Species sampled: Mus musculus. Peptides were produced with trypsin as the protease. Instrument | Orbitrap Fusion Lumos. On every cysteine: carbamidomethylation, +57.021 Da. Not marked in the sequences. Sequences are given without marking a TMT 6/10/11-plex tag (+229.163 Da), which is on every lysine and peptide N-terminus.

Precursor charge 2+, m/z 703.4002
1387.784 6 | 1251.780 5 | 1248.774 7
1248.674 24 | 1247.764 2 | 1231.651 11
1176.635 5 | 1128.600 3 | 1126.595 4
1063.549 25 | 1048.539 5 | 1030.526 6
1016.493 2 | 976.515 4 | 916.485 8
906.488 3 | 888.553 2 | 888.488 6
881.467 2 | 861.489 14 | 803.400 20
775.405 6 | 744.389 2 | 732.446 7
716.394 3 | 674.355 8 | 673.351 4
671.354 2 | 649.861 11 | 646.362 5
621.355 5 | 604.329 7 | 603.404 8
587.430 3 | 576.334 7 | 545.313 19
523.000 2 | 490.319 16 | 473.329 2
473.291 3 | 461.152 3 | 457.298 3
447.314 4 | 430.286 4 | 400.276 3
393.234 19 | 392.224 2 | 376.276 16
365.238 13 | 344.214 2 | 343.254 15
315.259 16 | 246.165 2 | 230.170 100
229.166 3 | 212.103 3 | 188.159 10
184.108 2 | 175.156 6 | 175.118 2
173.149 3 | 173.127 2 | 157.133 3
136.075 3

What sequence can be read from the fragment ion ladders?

For precursor m/z 703.4002 and charge 2+: neutral mass 1404.786 Da.

The y series is read from the C-terminus and starts from water plus a proton (19.018):
y1 376.276: +357.258 = K(+229.16)
y2 490.319: +114.043 = N
y3 603.404: +113.085 = L/I
y4 732.446: +129.042 = E
y5 861.489: +129.043 = E
y6 976.515: +115.026 = D
y7 1063.549: +87.034 = S
The whole peptide (MH+) lies 342.24 above the last y ion, matching L/I with the terminal +229.16

The b ions, taken from the N-terminus, build up from a proton (1.007):
b1 343.254: +342.247 = L/I with the terminal +229.16
b2 430.286: +87.032 = S
b3 545.313: +115.027 = D
b4 674.355: +129.042 = E
b5 803.400: +129.045 = E
b6 916.485: +113.085 = L/I
b7 1030.526: +114.041 = N
Taking water and the last b ion from MH+ leaves 357.26 = K(+229.16)

The match is ISDEEINK (calculated mass 1404.787 Da). These steps cannot tell L from I.

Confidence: 99%
Matched peaks: 376.276: y1, 490.319: y2, 603.404: y3, 732.446: y4, 861.489: y5, 976.515: y6, 1063.549: y7, 343.254: b1, 430.286: b2, 545.313: b3, 674.355: b4, 803.400: b5, 916.485: b6, 1030.526: b7, 473.291: y2-NH3, 315.259: a1, 646.362: a4, 775.405: a5, 888.488: a6, 461.152: int SDEE, 230.170: tag ion